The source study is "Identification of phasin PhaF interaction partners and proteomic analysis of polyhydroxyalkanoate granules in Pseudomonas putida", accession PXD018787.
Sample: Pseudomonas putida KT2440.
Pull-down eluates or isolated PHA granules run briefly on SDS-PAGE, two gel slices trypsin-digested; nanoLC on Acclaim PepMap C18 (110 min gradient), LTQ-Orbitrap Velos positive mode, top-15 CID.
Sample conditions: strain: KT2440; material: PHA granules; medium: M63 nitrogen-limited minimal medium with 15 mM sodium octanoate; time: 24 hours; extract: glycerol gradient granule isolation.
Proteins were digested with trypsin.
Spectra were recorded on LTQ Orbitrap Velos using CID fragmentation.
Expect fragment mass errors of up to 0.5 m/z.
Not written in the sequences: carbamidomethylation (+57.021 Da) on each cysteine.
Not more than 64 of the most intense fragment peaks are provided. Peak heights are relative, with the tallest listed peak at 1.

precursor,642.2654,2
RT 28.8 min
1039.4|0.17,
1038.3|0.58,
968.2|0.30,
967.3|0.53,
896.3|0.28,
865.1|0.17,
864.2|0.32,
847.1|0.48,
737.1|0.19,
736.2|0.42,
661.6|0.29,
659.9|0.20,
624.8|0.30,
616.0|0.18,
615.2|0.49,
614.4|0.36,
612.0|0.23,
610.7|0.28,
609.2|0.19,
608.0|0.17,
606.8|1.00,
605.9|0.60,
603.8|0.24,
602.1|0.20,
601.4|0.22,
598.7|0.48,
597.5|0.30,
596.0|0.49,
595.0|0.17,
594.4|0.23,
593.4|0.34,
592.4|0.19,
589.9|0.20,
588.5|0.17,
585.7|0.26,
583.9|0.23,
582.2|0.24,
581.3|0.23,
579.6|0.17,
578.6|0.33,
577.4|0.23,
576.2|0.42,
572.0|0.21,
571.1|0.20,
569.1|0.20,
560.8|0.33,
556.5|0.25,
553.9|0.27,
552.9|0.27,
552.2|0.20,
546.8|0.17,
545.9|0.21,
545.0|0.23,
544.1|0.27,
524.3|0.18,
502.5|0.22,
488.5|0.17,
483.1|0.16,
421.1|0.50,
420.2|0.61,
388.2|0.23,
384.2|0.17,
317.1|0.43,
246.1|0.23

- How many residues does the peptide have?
  The peptide has 12 residues.

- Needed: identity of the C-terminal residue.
  R = arginine.

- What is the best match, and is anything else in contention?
  NMAACCGVSTGR
Confidence: 0.99
Runners-up: -

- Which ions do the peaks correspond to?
  420.2 -> y4+, 1038.3 -> y10+, 967.3 -> y9+, 317.1 -> b3+, 736.2 -> y7+, 576.2 -> y6+, 864.2 -> b8+, 968.2 -> y9+ M+1, 896.3 -> y8+, 388.2 -> b4+, 246.1 -> b2+, 737.1 -> y7+ M+1, 865.1 -> b8+ M+1, 1039.4 -> y10+ M+1

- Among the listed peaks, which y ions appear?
  y4, y6, y7, y8, y9 and y10.